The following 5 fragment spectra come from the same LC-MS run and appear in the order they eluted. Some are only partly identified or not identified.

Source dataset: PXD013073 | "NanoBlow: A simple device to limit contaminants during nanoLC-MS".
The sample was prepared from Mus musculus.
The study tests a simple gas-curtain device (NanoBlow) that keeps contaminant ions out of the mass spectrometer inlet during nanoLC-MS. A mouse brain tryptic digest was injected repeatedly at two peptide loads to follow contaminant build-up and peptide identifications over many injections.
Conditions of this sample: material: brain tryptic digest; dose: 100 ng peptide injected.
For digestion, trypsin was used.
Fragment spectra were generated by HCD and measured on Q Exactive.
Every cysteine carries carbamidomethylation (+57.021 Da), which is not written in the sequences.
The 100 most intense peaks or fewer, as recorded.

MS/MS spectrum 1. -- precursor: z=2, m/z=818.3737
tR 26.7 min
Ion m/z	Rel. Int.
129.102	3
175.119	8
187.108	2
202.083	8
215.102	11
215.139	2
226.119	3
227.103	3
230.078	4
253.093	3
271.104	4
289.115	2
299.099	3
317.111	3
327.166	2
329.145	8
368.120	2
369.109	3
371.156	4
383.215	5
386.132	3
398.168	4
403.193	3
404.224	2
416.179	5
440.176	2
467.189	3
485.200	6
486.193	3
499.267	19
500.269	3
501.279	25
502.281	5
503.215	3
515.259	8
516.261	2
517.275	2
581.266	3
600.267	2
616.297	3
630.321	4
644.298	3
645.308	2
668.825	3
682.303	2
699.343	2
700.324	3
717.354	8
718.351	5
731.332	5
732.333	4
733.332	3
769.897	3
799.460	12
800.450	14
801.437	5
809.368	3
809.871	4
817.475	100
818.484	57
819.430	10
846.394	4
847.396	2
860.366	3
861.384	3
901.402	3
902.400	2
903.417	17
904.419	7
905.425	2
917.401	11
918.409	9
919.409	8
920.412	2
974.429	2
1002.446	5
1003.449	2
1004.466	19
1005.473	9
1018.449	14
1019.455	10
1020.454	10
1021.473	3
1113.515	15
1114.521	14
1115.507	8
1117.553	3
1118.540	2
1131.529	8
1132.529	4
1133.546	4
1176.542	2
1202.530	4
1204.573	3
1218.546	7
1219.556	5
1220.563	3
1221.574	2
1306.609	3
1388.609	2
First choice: unassigned

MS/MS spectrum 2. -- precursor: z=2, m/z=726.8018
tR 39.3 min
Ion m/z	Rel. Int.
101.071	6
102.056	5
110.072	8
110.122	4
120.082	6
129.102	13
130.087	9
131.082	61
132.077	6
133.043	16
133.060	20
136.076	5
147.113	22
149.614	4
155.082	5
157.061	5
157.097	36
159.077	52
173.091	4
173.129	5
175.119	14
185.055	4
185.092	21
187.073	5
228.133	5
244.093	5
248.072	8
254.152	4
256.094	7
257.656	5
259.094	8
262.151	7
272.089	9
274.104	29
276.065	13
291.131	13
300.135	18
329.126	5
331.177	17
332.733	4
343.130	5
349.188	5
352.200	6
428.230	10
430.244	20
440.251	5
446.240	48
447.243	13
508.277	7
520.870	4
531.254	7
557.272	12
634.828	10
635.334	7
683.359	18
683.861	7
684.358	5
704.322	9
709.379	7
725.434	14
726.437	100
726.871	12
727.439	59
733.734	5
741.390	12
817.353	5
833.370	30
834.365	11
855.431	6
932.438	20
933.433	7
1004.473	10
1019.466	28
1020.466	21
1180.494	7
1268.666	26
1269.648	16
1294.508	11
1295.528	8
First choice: SADCSVEEEPW[+15.9949]K (0.75)
Peak annotations: a2 at 131.082 | b2 at 159.077 | y3 at 446.240 | y6 at 833.370 | b3 at 274.104 | y8 at 1019.466 | y1 at 147.113 | y8 M+1 at 1020.466 | y7 at 932.438 | internal PW[+15.9949] at 300.135 | y2-H2O at 331.177 | immonium C(cam) at 133.043 | internal DC at 276.065 | y1-H2O at 129.102 | y3 M+1 at 447.243 | y4-H2O at 557.272 | y3-H2O at 428.230 | y1-NH3 at 130.087 | y5 at 704.322 | internal CS at 248.072 | internal EE at 259.094 | y7 M+1 at 933.433 | b3-H2O at 256.094 | immonium E at 102.056 | internal AD at 187.073 | y2 at 349.188

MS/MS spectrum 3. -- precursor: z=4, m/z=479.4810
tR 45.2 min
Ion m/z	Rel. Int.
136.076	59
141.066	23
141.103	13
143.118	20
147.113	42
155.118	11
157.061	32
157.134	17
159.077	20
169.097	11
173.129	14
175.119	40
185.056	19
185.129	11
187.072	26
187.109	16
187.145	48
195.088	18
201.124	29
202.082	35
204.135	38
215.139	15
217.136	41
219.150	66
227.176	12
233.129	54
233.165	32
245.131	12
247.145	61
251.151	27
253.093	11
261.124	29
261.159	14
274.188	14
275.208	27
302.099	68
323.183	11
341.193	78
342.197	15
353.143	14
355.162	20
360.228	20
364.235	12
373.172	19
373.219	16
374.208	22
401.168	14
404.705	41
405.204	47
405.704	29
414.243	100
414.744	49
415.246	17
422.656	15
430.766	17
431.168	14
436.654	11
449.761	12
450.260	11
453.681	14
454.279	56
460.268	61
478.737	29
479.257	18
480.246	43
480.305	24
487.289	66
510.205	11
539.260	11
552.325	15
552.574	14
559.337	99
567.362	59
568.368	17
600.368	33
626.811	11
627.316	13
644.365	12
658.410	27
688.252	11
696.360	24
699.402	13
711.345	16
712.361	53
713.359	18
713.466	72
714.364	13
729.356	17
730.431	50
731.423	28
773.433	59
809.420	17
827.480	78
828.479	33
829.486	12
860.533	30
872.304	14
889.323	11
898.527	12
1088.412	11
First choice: SNCQHDFQAPYLLHGK (0.99)
Molecular formula: C84H123N25O25S
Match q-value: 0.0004
Peak annotations: y7²⁺ at 414.243 | y3 at 341.193 | y7 at 827.480 | internal PYLL at 487.289 | y5 at 567.362 | immonium Y at 136.076 | y4 at 454.279 | y6 at 730.431 | y7²⁺ M+1 at 414.744 | y1 at 147.113 | y2 at 204.135 | b2 at 202.082 | y7 M+1 at 828.479 | internal PYL at 374.208 | b2-NH3 at 185.056 | y5 M+1 at 568.368 | y7²⁺ M+2 at 415.246 | y2-NH3 at 187.109 | y3 M+1 at 342.197 | b7-NH3 at 872.304 | y8²⁺ at 449.761 | y7 M+2 at 829.486 | internal LLH at 364.235 | y3-H2O at 323.183 | y8²⁺ M+1 at 450.260 | b7-NH3²⁺ at 436.654 | b7 at 889.323

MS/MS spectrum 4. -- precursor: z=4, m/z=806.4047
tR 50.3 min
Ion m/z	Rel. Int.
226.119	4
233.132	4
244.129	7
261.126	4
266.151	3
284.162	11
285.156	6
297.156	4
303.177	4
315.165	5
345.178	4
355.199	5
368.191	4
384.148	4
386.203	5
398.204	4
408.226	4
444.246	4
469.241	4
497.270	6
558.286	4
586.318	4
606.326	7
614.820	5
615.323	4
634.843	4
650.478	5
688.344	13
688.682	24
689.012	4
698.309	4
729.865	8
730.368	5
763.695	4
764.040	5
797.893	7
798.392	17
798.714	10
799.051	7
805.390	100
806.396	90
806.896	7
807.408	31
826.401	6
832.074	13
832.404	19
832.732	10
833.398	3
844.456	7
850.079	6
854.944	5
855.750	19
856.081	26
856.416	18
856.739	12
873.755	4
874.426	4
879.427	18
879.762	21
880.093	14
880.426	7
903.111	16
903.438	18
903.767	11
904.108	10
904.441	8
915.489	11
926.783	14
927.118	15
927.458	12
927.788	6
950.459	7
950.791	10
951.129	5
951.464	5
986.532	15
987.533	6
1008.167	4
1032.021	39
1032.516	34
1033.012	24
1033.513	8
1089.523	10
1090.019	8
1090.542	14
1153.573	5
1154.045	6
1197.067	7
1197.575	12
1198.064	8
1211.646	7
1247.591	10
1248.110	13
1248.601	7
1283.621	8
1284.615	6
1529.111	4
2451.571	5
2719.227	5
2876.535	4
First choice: VTTAAAAAATSQDPEQHLTELREPASGTNQR as its M+1 isotope (0.65); VTTAAAAAATSQ[+0.9840]DPEQHLTELREPASGTNQR (0.20)
Peak annotations, taking the likeliest candidate: y18²⁺ at 1032.021 | y18²⁺ M+1 at 1032.516 | y23³⁺ M+1 at 856.081 | y18²⁺ M+2 at 1033.012 | y18³⁺ M+1 at 688.682 | y24³⁺ M+1 at 879.762 | y22³⁺ M+1 at 832.404 | y23³⁺ at 855.750 | y25³⁺ M+1 at 903.438 | y24³⁺ at 879.427 | y23³⁺ M+2 at 856.416 | y21³⁺ at 798.392 | y25³⁺ at 903.111 | y26³⁺ M+1 at 927.118 | y26³⁺ at 926.783 | y24³⁺ M+2 at 880.093 | y18³⁺ at 688.344 | y22³⁺ at 832.074 | y21²⁺ M+1 at 1197.575 | y26³⁺ M+2 at 927.458 | y25³⁺ M+2 at 903.767 | b3-H2O at 284.162 | y22³⁺ M+2 at 832.732 | y22²⁺ at 1247.591 | y27³⁺ M+1 at 950.791 | y19²⁺ at 1089.523 | y25³⁺ M+3 at 904.108 | y19²⁺ M+1 at 1090.019 | y18²⁺ M+3 at 1033.513 | y13²⁺ at 729.865 | y27³⁺ at 950.459 | y24³⁺ M+3 at 880.426 | y21²⁺ at 1197.067 | internal TAA at 244.129 | y26³⁺ M+3 at 927.788 | internal AAAA at 285.156 | b6-H2O at 497.270 | y11²⁺ at 614.820 | b4-H2O at 355.199 | y13²⁺ M+1 at 730.368 | y27³⁺ M+2 at 951.129 | y20²⁺ at 1153.573 | y15²⁺ at 854.944 | internal TAAA at 315.165 | y27³⁺ M+3 at 951.464 | b5 at 444.246 | y2 at 303.177 | internal TTAA at 345.178 | internal TAA-H2O at 226.119 | b7 at 586.318 | y11²⁺ M+1 at 615.323 | y10²⁺ at 558.286 | y18³⁺ M+2 at 689.012

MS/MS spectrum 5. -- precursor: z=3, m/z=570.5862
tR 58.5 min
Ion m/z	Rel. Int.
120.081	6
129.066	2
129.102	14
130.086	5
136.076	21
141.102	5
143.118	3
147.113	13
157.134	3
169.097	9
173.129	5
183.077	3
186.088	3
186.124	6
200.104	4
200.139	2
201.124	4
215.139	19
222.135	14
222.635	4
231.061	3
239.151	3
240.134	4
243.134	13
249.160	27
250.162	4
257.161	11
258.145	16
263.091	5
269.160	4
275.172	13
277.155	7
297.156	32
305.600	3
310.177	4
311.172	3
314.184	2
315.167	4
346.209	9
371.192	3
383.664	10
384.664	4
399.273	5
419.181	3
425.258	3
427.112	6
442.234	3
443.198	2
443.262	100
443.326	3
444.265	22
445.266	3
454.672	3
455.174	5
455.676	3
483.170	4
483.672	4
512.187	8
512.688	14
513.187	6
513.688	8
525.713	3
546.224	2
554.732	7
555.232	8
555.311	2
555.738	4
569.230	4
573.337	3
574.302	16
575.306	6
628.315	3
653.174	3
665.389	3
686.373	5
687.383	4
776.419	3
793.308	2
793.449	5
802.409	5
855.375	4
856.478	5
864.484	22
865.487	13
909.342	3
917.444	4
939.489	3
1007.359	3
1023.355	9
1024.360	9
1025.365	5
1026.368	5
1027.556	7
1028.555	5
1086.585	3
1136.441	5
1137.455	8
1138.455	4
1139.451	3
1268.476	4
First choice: unknown